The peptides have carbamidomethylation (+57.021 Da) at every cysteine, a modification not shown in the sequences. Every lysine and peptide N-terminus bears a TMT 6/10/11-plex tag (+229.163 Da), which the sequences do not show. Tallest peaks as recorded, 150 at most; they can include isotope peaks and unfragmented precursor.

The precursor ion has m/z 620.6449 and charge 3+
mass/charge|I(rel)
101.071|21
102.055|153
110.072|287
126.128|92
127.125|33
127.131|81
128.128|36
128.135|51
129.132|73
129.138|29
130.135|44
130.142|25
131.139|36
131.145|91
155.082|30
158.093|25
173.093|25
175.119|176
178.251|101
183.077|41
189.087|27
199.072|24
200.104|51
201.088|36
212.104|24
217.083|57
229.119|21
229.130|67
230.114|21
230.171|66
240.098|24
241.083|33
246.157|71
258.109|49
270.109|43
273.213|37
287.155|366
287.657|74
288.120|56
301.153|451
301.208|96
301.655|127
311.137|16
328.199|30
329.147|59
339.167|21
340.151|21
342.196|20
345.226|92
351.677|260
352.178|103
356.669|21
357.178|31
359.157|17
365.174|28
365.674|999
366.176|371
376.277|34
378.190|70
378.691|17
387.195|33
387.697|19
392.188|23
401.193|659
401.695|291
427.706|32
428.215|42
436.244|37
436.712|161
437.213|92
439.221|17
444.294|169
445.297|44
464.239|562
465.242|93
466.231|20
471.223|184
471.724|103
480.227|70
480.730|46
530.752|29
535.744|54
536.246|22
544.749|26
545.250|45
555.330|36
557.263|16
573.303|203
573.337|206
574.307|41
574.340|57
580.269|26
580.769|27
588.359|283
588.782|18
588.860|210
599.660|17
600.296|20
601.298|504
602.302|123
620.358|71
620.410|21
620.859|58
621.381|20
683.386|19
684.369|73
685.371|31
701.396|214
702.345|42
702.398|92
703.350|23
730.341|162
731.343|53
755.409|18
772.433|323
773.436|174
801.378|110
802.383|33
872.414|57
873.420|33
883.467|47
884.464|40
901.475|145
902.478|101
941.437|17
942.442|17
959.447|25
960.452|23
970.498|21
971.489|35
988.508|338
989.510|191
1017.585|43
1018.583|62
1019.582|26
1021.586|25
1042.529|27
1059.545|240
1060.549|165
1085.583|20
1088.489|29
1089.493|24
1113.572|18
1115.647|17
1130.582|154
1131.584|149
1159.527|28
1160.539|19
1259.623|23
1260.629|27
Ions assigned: immonium Q at 101.071; immonium E at 102.055; immonium H at 110.072; reporter ion at 126.128; reporter ion at 127.125; reporter ion at 127.131; reporter ion at 128.128; reporter ion at 128.135; reporter ion at 129.132; reporter ion at 129.138; reporter ion at 130.135; reporter ion at 130.142; reporter ion at 131.139; reporter ion at 131.145; y1-NH3 at 158.093; internal EA-CO at 173.093; y1 at 175.119; internal EA-H2O at 183.077; internal SE-CO at 189.087; internal SE-H2O at 199.072; internal AQ at 200.104; internal EA at 201.088; internal AAS-H2O at 212.104; internal SE at 217.083; internal EV at 229.119; y2-NH3 at 229.130; internal AAS at 230.114; cleaved tag at 230.171; internal QE-H2O at 240.098; y2 at 246.157; internal QE at 258.109; internal ASE-H2O at 270.109; a1 at 273.213; internal ASE at 288.120; b3^2 at 301.153; b1 at 301.208; b3^2+i at 301.655; internal EAQ-H2O at 311.137; y3-NH3 at 328.199; internal EAQ at 329.147; internal QEV-H2O at 339.167; y6-H2O^2 at 342.196; y3 at 345.226; b4-H2O^2 at 356.669; internal QEV at 357.178; internal EAAS at 359.157; b4^2 at 365.674; b4^2+i at 366.176; b5-H2O^2 at 392.188; b5^2 at 401.193; b5^2+i at 401.695; b6-H2O^2 at 427.706; internal AQEV at 428.215; a2 at 436.244; b6^2 at 436.712; b6^2+i at 437.213; y4 at 444.294; y4+i at 445.297; b2 at 464.239; b2+i at 465.242; y13^3 at 466.231; b7-H2O^2 at 471.223; b7-H2O^2+i at 471.724; b7^2 at 480.227; b7^2+i at 480.730; b8-H2O^2 at 535.744; b8-H2O^2+i at 536.246; b8^2 at 544.749; y5-H2O at 555.330; a3 at 573.303; y5 at 573.337; a3+i at 574.307; y5+i at 574.340; b9^2 at 580.269; b9^2+i at 580.769; b3 at 601.298; b3+i at 602.302; y6-H2O at 683.386; y6-NH3 at 684.369; y6-NH3+i at 685.371; y6 at 701.396; a4 at 702.345; y6+i at 702.398; a4+i at 703.350; b4 at 730.341; b4+i at 731.343; y7-NH3 at 755.409; y7 at 772.433; y7+i at 773.436; b5 at 801.378; b5+i at 802.383; b6 at 872.414; b6+i at 873.420; y8-H2O at 883.467; y8-H2O+i at 884.464; y8 at 901.475; y8+i at 902.478; b7-H2O at 941.437; b7-H2O+i at 942.442; b7 at 959.447; b7+i at 960.452; y9-H2O at 970.498; y9-NH3 at 971.489; y9 at 988.508; y9+i at 989.510; y10 at 1059.545; y10+i at 1060.549; b8 at 1088.489; b8+i at 1089.493; y11 at 1130.582; y11+i at 1131.584; b9 at 1159.527; b9+i at 1160.539; y12 at 1259.623; y12+i at 1260.629
Candidate peptides: {"AM(+31.99)HEAASEAQEVVAR": 0.90}
Molecular formula: C73[13C]4H127N22[15N]O28S | Theoretical neutral mass: 1858.9046 Da | Share of listed intensity explained: 84% | Source protein: Methyl-accepting chemotaxis sensory transducer (Dhaf_4393, B8FVJ6) | Organism: Desulfitobacterium hafniense | Precursor neutral mass: 1858.913 Da

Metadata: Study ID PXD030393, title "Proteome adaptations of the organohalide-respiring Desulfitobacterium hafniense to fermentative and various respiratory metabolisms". Sampled organism(s): Desulfitobacterium hafniense DCB-2. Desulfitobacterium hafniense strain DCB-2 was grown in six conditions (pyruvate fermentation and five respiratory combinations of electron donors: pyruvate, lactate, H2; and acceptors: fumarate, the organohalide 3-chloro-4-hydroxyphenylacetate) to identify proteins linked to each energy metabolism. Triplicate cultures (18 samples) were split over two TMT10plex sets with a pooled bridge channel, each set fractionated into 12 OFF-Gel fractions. Experimental condition: strain: DCB-2; material: cells; extract: OFF-Gel peptide fraction; fraction: 03. Digestion enzyme: trypsin. The instrument was Orbitrap Fusion Lumos, and the fragmentation method was HCD.